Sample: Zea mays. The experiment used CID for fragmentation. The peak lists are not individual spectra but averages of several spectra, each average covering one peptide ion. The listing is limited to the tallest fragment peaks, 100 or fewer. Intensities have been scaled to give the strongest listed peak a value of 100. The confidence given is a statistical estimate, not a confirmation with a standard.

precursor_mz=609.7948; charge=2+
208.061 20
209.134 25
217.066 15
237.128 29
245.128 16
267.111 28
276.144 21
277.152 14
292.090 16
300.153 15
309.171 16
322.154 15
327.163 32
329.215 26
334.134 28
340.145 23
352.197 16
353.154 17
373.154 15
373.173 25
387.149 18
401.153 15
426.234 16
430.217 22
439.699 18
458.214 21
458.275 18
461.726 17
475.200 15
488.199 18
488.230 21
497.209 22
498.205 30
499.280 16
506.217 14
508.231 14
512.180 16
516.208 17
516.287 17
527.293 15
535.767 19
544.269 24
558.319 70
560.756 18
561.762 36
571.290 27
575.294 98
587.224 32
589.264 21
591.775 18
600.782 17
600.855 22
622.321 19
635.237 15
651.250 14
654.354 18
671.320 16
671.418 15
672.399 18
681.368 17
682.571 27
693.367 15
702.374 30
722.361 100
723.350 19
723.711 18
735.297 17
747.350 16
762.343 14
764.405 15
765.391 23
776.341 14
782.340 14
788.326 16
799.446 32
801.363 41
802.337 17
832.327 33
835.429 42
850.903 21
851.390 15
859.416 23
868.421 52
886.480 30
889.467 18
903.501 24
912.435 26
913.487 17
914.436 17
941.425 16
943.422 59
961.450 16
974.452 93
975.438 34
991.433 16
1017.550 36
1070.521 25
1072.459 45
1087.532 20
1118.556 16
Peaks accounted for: 575.29: y5+, 722.36: y6+ +F, 859.42: y7+ +H, 430.22: y7++, 974.45: y8+ +D, 1087.53: y9+ +L, 544.27: y9++, 245.13: b2+ +ML, 497.21: b4+ +DH, 943.42: b8+, 1072.46: b9+ +E, 600.78: p-H2O++, 300.15: int(GEL), 334.13: int(FGE)
Peptide: MLDHFGELEK
Match probability: 99%
Elemental formula: C54H83N13O17S | Explained intensity: 24% | Bonds covered: 7 of 9